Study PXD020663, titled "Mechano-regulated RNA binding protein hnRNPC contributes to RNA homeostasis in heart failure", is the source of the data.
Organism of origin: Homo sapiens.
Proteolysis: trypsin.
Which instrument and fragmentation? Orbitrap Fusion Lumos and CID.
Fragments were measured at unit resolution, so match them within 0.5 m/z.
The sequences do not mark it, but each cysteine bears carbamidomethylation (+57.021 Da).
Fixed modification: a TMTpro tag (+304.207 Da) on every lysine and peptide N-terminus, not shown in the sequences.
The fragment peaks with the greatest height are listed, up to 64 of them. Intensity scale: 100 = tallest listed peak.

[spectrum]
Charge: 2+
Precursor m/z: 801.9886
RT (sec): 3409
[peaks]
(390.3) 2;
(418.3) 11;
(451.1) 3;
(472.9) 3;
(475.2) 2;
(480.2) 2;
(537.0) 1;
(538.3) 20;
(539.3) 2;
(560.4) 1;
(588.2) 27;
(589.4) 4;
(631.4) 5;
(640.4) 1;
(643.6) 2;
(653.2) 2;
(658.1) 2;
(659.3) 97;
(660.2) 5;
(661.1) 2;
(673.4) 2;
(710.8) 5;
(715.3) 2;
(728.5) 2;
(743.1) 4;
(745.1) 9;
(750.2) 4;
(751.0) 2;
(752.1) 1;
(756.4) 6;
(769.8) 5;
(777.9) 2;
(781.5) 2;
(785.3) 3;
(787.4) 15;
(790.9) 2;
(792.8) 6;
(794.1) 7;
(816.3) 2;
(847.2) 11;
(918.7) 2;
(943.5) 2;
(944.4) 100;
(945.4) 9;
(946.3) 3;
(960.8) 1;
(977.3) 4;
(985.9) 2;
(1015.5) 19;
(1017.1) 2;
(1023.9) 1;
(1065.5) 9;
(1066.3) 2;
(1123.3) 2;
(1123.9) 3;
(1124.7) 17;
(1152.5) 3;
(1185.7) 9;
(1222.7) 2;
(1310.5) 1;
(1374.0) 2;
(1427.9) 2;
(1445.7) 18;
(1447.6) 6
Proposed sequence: LGLAPPPDSK
Match probability: 99%
Mods: only the fixed ones
Elemental formula: C61[13C]14H125N13[15N]4O20
Monoisotopic mass: 1601.9638 Da
Precursor error: -0.7 ppm
Bonds covered: 8 of 9
From protein: SH3 domain-binding glutamic acid-rich protein (SH3BGR, P55822)
Residues: 158-167
Observed mass: 1601.963 Da
Termini: one end was not made by the enzyme
Order not shown by the fragments: G2-L3
Fragment ions:
* 390.3 = a1
* 418.3 = b1
* 451.1 = y1
* 472.9 = y6²⁺
* 538.3 = y2
* 539.3 = y2 M+1
* 588.2 = b3
* 589.4 = b3 M+1
* 631.4 = a4
* 653.2 = y3
* 659.3 = b4
* 660.2 = b4 M+1
* 750.2 = y4
* 756.4 = b5
* 792.8 = precursor-H2O²⁺
* 847.2 = y5
* 944.4 = y6
* 945.4 = y6 M+1
* 1015.5 = y7
* 1065.5 = b8
* 1066.3 = b8 M+1
* 1124.7 = a9
* 1152.5 = b9
* 1185.7 = y9